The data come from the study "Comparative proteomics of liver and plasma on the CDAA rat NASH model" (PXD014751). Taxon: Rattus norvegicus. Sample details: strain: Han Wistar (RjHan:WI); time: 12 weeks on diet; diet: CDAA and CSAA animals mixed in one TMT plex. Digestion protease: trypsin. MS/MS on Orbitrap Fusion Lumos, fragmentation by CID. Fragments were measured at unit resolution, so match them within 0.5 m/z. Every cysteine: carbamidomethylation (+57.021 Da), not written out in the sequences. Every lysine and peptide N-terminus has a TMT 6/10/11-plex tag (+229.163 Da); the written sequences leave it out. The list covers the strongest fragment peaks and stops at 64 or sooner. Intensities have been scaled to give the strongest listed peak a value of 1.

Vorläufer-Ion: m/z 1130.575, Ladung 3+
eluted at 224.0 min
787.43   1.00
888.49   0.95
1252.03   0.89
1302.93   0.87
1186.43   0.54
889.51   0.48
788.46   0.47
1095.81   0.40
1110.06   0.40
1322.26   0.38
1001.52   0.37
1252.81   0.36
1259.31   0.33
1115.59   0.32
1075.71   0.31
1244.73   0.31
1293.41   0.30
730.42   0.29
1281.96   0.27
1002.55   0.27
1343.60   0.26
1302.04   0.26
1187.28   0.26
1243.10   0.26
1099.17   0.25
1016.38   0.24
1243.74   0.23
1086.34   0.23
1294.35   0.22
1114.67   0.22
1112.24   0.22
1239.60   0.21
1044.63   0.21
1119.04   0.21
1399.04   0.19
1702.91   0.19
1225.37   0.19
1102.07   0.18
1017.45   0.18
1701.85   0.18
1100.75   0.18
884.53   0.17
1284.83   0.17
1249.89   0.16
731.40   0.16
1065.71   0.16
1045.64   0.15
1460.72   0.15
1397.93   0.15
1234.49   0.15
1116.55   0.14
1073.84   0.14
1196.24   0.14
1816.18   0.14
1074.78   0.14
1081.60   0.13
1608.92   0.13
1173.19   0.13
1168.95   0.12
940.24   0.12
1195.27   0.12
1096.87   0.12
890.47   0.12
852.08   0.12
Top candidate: VGTGLNLCAQGCGAILDTGTSLITGPSEEIR
Reliability: strong, 90%
Formula: C139[13C]4H242N39[15N]O50S2
Theoretical neutral mass: 3388.7169 Da
Backbone bonds with an ion: 11 of 30
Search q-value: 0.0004
Marked peaks: 730.42 is y6, 731.40 is y6 M+1, 787.43 is y7, 884.53 is b7, 888.49 is y8, 889.51 is y8 M+1, 1001.52 is y9, 1002.55 is y9 M+1, 1016.38 is b18(2+), 1044.63 is b8, 1114.67 is y10, 1115.59 is b9, 1116.55 is b9 M+1, 1186.43 is b22-H2O(2+), 1195.27 is b22(2+), 1243.74 is b10, 1244.73 is y24-H2O(2+), 1252.03 is b23(2+), 1293.41 is b24-H2O(2+), 1460.72 is b12 or y14, 1701.85 is b15, 1702.91 is b15 M+1